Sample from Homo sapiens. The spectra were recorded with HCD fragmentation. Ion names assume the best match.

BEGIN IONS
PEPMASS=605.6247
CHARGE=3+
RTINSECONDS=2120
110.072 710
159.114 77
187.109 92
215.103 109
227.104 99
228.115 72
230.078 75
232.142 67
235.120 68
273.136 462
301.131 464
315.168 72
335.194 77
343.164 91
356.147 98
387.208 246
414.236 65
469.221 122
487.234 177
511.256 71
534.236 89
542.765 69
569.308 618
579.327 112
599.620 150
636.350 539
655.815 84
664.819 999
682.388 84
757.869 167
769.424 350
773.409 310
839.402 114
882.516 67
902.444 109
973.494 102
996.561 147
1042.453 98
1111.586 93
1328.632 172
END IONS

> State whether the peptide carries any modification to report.
No.

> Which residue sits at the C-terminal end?
Arginine, symbol R.

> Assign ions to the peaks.
664.819	y(12) 2+
110.072	Imm-H
636.350	y(6)
301.131	b(2)
273.136	a(2)
773.409	y(7)
387.208	y(7) 2+
487.234	b(4)
1328.632	y(12)
757.869	y(14) 2+
599.620	prec-H2O 3+
469.221	b(4)-H2O
839.402	y(15) 2+
579.327	y(5)
973.494	y(9)
227.104	int PE
1042.453	b(9)
356.147	int PEE
187.109	int SV
655.815	y(12)-H2O 2+
159.114	int SV-CO
542.765	y(10)-H2O 2+
232.142	y(2)

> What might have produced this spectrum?
HYSVPEEAEHGTFVGR
Probability correct: 99%
Close rivals: nothing close
Another precursor seems to contribute: VDGGLSIPHSTK, charge 2, m/z 605.83; its peaks: b(2) 215.103, y(3) 335.194, y(5) 569.308, y(6) 682.388, y(7) 769.424, y(11) 1111.586